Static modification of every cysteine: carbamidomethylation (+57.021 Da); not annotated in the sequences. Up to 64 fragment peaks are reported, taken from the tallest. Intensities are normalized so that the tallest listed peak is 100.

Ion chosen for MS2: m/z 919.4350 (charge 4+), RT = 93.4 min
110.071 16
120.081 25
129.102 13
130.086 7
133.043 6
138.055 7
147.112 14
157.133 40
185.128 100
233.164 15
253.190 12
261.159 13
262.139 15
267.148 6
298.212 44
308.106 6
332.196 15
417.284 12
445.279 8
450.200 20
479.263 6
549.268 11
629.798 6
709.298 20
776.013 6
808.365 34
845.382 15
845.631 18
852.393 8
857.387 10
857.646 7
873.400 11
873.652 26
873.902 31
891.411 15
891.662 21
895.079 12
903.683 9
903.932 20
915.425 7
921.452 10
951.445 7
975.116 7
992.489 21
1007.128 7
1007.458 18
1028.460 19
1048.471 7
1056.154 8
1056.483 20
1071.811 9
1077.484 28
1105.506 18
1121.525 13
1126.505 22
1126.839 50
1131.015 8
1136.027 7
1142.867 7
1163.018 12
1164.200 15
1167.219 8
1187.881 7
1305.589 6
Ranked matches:
1) IALFFCADKANVTEEQM[Oxidation]REFHEAIVCVGMDK: 99%
Modified residues: oxidation on M17 | Formula: C159H248N42O50S4 | Bonds covered: 18 of 30 | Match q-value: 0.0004 | Protein's organism: Equus caballus | Measured neutral mass: 3673.711 Da | Stretches of unproven order: D8-V12, T13-F20, G28-M29
Explained peaks: 110.071 imm. H, 120.081 imm. F, 129.102 y1-18, 130.086 y1-17, 133.043 imm. C(cam), 147.112 y1, 157.133 a2, 185.128 b2, 233.164 int(LF-28), 261.159 int(LF), 262.139 y2, 298.212 b3, 308.106 int(FC), 332.196 int(ALF), 417.284 a4, 445.279 b4, 450.200 y4, 479.263 int(ALFF), 549.268 y5, 629.798 y11^2, 709.298 y6, 808.365 y7, 873.400 y29^4, 873.652 y29^4 iso1, 873.902 y29^4 iso2, 895.079 b22^3, 921.452 y8, 951.445 y24^3, 975.116 y25^3, 992.489 y9, 1028.460 y26^3, 1077.484 y27^3, 1121.525 y10, 1126.505 y28^3, 1126.839 y28^3 iso1, 1131.015 y19-64^2, 1163.018 y19^2, 1164.200 y29^3, 1187.881 y30^3

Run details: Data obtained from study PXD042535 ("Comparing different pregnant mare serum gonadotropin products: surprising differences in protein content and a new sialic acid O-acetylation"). The material is from Equus caballus. Recorded for this sample: material: pregnant mare serum gonadotropin product; product: company D. The proteins underwent trypsin digestion. Acquired on Q Exactive.